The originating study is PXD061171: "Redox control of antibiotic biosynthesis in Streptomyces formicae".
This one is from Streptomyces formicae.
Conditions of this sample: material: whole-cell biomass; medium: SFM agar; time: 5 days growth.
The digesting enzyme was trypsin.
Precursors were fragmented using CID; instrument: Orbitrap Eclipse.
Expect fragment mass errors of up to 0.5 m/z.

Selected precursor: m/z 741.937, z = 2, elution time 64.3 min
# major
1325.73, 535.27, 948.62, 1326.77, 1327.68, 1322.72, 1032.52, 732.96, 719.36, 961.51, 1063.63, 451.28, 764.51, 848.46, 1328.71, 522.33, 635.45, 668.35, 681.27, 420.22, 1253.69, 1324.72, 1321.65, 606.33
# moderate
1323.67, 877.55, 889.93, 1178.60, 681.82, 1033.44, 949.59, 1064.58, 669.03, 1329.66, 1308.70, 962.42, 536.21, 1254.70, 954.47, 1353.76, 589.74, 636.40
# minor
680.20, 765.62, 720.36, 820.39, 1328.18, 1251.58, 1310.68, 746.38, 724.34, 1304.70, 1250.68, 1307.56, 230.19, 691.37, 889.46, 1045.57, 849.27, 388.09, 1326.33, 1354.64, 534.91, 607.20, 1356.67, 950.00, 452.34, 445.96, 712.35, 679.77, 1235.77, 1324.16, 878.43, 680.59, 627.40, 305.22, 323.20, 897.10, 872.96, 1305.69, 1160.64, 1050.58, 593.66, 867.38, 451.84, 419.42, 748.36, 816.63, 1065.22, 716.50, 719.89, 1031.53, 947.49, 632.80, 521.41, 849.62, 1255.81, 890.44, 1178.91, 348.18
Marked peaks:
- y1 +K(+304.21), 451.28
- y2 +A, 522.33
- y3 +L, 635.45
- y4 +E, 764.51
- y5 +I, 877.55
- y6 +A, 948.62
- y7 +D, 1063.63
- b1 +(+304.21)-D, 420.22
- b2 +D, 535.27
- b3 +A, 606.33
- b4 +I, 719.36
- b5 +E, 848.46
- b6 +L, 961.51
- b7 +A, 1032.52
- y4-H2O, 746.38
- y7-H2O, 1045.57
- a4, 691.37
- a5, 820.39
- p-H2O 2+, 732.96
- b2 isotope, 536.21
- b3 isotope, 607.20
- y3 isotope, 636.40
- y4 isotope, 765.62
- b5 isotope, 849.27
- y5 isotope, 878.43
- y6 isotope, 949.59
- b6 isotope, 962.42
- b7 isotope, 1033.44
- y7 isotope, 1064.58
Leading candidate: (+304.21)-DDAIELAK(+304.21) (confidence 99%)
Mods: a TMTpro tag on the N-terminus and a TMTpro tag on K8
Molecular formula: C53[13C]14H113N11[15N]4O21
Theoretical neutral mass: 1481.8587 Da
Protein: ATP-dependent Clp protease ATP-binding subunit ClpX (clpX, A0A291Q880)
Residues: 108-115
Taxon: Streptomyces formicae